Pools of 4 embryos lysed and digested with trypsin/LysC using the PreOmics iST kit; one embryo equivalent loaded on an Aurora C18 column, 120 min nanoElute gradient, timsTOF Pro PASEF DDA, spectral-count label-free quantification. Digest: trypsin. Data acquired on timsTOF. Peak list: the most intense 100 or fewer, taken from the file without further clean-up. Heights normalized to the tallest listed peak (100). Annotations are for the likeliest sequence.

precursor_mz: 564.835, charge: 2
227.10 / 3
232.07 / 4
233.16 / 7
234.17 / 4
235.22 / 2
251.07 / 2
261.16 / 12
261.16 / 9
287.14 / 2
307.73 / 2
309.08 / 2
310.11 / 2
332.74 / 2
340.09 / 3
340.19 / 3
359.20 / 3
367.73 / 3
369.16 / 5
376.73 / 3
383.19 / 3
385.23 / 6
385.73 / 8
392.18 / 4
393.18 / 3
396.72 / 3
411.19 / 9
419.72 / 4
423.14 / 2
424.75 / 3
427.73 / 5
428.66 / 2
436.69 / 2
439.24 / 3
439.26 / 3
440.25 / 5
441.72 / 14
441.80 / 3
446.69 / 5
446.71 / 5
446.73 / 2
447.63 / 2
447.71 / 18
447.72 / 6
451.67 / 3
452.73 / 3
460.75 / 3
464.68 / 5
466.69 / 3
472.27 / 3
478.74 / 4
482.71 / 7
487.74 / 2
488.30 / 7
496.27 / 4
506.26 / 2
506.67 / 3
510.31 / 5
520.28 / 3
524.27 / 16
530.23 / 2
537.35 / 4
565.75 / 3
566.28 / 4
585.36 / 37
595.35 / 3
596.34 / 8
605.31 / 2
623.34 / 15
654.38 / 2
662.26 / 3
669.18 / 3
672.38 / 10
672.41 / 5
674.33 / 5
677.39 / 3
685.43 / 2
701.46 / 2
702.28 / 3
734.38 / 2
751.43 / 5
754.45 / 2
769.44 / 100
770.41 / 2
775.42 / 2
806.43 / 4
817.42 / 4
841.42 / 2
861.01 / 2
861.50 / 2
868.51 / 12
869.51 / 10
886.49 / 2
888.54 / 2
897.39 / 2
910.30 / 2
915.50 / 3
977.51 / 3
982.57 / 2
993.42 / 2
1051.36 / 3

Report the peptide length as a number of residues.
Its length is 10 residues.

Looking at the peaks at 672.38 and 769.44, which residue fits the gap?
gap=97.06; residue=proline (P); residue mass=97.05

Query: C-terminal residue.
That is lysine (K).

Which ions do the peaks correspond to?
233.16 -> a2; 261.16 -> b2; 385.23 -> y7++; 439.26 -> internal PEIV; 488.30 -> y4; 524.27 -> internal PSPEI; 585.36 -> y5; 623.34 -> internal PSPEIV; 654.38 -> y6-H2O; 672.38 -> y6; 751.43 -> y7-H2O; 769.44 -> y7; 770.41 -> b7; 868.51 -> y8; 869.51 -> y8 iso1; 982.57 -> b9

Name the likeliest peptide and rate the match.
{"LFVPSPEIVK": "99%"}